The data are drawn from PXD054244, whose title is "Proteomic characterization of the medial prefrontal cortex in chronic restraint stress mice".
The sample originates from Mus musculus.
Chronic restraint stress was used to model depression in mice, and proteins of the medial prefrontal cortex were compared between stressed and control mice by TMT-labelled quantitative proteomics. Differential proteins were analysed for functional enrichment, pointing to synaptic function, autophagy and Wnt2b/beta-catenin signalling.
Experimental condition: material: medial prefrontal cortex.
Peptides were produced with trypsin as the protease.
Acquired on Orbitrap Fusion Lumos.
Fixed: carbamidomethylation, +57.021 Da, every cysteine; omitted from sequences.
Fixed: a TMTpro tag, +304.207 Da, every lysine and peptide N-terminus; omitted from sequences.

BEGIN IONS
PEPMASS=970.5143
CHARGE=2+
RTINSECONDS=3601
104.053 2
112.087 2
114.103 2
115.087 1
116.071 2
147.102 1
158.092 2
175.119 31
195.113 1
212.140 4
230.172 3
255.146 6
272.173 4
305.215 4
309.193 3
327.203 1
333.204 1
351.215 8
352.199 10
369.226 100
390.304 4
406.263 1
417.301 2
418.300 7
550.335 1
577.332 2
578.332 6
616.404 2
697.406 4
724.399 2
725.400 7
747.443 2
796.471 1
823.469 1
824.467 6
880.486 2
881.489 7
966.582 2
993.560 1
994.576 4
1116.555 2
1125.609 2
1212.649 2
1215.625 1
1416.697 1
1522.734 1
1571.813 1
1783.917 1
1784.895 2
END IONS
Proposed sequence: LCFVGLMSMIDPPR
ID confidence: 99%
Other candidates: nothing close
Elemental formula: C80[13C]7H143N19[15N]2O22S3
Precursor mass error: +4.4 ppm
Intensity explained: 86%
Neutral mass: 1939.014 Da
Residues the ladder does not order: M9-D11
Fragment matches:
y3 369.226
y1 175.119
y3-NH3 352.199
y3-H2O 351.215
b3 725.400
b5 881.489
b1 418.300
b4 824.467
b2 578.332
y2-NH3 255.146
whole tag 305.215
a1 390.304
y2 272.173
a3 697.406
b6 994.576
y10 1116.555
imm M 104.053
b8 1212.649
b7 1125.609
a6 966.582
imm R-NH3 112.087
y1-NH3 158.092
a2 550.335
a4 796.471
b11 1571.813
PP internal 195.113
y11 1215.625
y13 1522.734